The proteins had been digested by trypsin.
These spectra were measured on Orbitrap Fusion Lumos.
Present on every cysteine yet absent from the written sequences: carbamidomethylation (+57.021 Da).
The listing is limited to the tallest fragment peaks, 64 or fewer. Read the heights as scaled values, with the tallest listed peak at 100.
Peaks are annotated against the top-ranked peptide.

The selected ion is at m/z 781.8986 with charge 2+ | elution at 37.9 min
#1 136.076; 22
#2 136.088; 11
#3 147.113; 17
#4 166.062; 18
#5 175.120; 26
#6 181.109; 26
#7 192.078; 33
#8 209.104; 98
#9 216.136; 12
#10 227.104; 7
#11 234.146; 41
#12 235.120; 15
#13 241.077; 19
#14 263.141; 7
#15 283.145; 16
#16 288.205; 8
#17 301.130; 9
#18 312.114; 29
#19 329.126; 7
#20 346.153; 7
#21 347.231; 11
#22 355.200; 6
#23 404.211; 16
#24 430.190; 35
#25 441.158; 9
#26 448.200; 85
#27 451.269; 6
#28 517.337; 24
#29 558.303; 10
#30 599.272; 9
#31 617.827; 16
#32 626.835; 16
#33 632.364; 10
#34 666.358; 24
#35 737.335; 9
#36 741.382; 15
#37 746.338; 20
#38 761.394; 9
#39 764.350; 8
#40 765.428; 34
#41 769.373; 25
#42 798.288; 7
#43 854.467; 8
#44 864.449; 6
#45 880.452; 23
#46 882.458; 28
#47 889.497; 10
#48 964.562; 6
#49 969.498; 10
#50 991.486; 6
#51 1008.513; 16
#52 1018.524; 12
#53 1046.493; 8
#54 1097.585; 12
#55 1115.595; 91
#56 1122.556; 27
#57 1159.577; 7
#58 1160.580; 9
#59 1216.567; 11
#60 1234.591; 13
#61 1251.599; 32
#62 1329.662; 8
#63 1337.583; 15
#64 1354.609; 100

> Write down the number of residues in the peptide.
13 residues.

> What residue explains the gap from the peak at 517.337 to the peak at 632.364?
The gap amounts to 115.027; the matching residue is aspartate (D) at residue mass 115.027.

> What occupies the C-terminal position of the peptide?
Lysine (K).

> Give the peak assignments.
147.113	y1 +K
234.146	y2 +S
347.231	y3 +L
517.337	y5 +GL
632.364	y6 +D
889.497	y8 +KE
1115.595	y10 +PE
558.303	y10++
626.835	y11++ +H
448.200	b3 +FYH
1216.567	b10
1329.662	b11 +L
216.136	y2-H2O
1097.585	y10-H2O
617.827	y11-H2O++
430.190	b3-H2O
283.145	a2
355.200	internal PEK
599.272	internal PEKED
136.076	immonium Y

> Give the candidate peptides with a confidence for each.
  FYHPEKEDGLLSK [0.99]

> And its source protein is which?
Complement C3 (C3, A0A6J2C6Z1), residues 1491 to 1503.

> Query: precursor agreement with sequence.
Error in ppm: +3.2 (calculated m/z 781.8961).